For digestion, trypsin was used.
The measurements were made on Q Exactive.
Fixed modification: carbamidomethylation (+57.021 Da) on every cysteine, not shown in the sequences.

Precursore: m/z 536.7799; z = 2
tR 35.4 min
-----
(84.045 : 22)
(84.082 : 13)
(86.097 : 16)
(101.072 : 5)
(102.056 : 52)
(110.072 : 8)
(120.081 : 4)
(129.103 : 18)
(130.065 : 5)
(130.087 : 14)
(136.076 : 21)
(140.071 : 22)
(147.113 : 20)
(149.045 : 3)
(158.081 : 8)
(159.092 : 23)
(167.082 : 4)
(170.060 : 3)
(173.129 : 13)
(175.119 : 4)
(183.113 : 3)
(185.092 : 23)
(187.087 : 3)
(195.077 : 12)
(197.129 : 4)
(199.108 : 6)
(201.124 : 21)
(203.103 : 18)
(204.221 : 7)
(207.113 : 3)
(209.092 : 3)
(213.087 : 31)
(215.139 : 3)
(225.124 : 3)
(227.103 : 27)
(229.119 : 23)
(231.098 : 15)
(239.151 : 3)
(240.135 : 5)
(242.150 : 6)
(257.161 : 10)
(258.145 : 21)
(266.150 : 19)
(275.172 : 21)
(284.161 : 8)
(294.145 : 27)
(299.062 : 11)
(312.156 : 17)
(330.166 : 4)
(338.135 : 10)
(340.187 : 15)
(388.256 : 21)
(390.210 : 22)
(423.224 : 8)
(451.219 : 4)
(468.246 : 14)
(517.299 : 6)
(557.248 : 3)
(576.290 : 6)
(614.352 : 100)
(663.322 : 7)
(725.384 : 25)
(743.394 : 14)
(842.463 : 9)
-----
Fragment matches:
| m/z | ion |
|---|---|
| 147.113 | y1+ |
| 275.172 | y2+ |
| 388.256 | y3+ |
| 517.299 | y4+ |
| 614.352 | y5+ |
| 743.394 | y6+ |
| 842.463 | y7+ |
| 231.098 | b2+ |
| 330.166 | b3+ |
| 129.103 | y1-H2O+ |
| 130.087 | y1-NH3+ |
| 257.161 | y2-H2O+ |
| 258.145 | y2-NH3+ |
| 725.384 | y6-H2O+ |
| 213.087 | b2-H2O+ |
| 312.156 | b3-H2O+ |
| 102.056 | a1+ |
| 203.103 | a2+ |
| 173.129 | int(TV-CO) |
| 183.113 | int(TV-H2O) |
| 199.108 | int(EP-CO) |
| 201.124 | int(TV) |
| 209.092 | int(EP-H2O) |
| 227.103 | int(EP) |
| 229.119 | int(VE) |
| 242.150 | int(IQ) |
| 340.187 | int(PEI) |
| 468.246 | int(PEIQ) |
| 84.045 | imm. E-H2O |
| 84.082 | imm. K-NH3 |
| 86.097 | imm. L/I |
| 101.072 | imm. Q |
First choice: ETVEPEIQK
Estimated confidence: 99%
Calculated mass: 1071.5448 Da | Precursor error: +0.4 ppm | Order taken from the database: E1-T2